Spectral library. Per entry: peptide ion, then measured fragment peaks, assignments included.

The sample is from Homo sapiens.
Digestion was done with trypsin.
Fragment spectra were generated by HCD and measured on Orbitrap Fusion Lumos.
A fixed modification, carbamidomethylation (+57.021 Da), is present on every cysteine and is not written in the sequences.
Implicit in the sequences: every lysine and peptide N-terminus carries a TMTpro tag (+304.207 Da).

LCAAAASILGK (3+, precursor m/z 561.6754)
143.082 15 int AA
155.118 12
159.077 11 int AS
173.129 45 int SI-28
178.407 136
178.413 18
199.180 19
201.123 20 int SI
212.103 136 int AAS-18
230.113 14 int AAS
230.170 38
233.180 17
254.150 16
279.682 95
283.140 19
288.203 12
289.668 44
305.215 28 whole tag
311.217 12 y3^2+
325.187 207
360.204 21
360.706 559
388.289 11
395.722 11
396.224 380
418.299 59 b1
431.743 81
451.321 145 y1
457.248 14
466.254 88
475.259 45
487.321 44
490.331 11 y2-18
504.278 11
505.331 15
507.339 43
508.342 999 y2
508.798 27
574.353 29
578.330 94 b2
592.363 52
620.423 21
621.426 568 y3
648.365 16
649.367 365 b3
651.346 26
692.409 21 a4
705.447 20
719.403 19
720.404 528 b4
722.383 28
734.510 51 y4
763.446 12 a5
790.439 11
791.441 235 b5
821.542 53 y5
850.441 25
862.478 114 b6
892.578 11 y6
921.514 15 a7
930.496 21
931.499 579 b7-18
949.509 183 b7
1044.583 38 b8-18
Chance of being right: 0.99